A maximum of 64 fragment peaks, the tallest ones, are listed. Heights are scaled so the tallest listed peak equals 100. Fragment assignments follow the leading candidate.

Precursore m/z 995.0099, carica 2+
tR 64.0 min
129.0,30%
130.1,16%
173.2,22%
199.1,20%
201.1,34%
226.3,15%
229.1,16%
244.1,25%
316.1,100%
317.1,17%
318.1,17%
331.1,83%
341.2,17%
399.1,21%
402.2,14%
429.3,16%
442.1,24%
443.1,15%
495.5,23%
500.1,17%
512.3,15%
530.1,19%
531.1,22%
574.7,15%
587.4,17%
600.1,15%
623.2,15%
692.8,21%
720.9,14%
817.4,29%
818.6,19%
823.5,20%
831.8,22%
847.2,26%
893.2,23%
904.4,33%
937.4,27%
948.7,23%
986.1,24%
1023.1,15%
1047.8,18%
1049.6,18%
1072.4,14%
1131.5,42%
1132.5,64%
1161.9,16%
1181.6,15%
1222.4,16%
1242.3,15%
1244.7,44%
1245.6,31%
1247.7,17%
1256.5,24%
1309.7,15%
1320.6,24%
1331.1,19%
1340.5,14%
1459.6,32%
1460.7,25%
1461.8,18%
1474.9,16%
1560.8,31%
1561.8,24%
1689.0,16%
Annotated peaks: 331.1 -> y3 +PSK | 587.4 -> y5 +QQ | 817.4 -> y7 +TE | 904.4 -> y8 +S | 1131.5 -> y10 +NL | 1244.7 -> y11 +L | 1459.6 -> y13 +SQ | 1560.8 -> y14 +T | 201.1 -> b2 +SL | 316.1 -> b3 +D | 429.3 -> b4 +I | 129.0 -> y1-H2O | 442.1 -> y4-NH3 | 512.3 -> b5-H2O | 1256.5 -> b12-NH3 | 173.2 -> a2 | 986.1 -> precursor-H2O²⁺ | 818.6 -> y7 iso1 | 1245.6 -> y11 iso1 | 1460.7 -> y13 iso1 | 1561.8 -> y14 iso1
Leading candidate: SLDITSQLNLSTEQQPSK [99%]
Elemental formula: C83H141N23O33 | Calculated monoisotopic mass: 1988.0062 Da | Precursor mass error: -0.5 ppm | Cleavages seen: 10 of 17 | Neutral mass: 1988.005 Da

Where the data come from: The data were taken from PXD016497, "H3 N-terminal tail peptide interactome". The sample material stems from Xenopus laevis. Streptavidin beads carrying biotinylated H3.3 tail peptides incubated with interphase or mitotic egg extracts, washed, on-bead trypsin/LysC digestion, C18 StageTip desalting; RSLCnano nanoLC coupled to an Orbitrap Fusion Tribrid; Sequest HF search (Proteome Discoverer). The protein sample was treated with trypsin for digestion. Fragmented by HCD. Fragments were measured at unit resolution, so match them within 0.5 m/z.